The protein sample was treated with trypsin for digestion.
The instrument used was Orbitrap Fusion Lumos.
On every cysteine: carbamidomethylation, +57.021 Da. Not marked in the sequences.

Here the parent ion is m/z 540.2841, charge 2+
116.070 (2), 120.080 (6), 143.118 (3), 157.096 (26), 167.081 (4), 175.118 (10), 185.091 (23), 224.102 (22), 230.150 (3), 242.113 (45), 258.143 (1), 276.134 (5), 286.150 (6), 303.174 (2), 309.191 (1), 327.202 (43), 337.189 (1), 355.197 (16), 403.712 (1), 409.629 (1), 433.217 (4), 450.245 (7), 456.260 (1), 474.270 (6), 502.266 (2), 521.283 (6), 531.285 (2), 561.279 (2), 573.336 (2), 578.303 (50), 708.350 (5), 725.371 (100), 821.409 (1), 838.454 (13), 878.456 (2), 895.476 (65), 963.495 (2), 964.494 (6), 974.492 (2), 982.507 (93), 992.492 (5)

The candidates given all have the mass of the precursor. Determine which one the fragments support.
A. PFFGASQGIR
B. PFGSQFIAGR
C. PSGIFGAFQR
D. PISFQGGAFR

Candidate C: PSGIFGAFQR. Matching the b and y ions to the spectrum gives 2 for A, 3 for B, 13 for C and 3 for D.

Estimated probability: 0.99
Peak assignments: {"y1": 175.118, "y2": 303.174, "y3": 450.245, "y4": 521.283, "y5": 578.303, "y6": 725.371, "y7": 838.454, "y8": 895.476, "y9": 982.507, "b2": 185.091, "b3": 242.113, "b4": 355.197, "b5": 502.266, "y2-17": 286.150, "y3-17": 433.217, "y5-17": 561.279, "y6-17": 708.350, "y8-17": 878.456, "y9-18": 964.494, "b2-18": 167.081, "b3-18": 224.102, "b4-18": 337.189, "a2": 157.096, "a4": 327.202, "a5": 474.270, "internal SGI": 258.143, "internal FQ": 276.134, "imm. F": 120.080}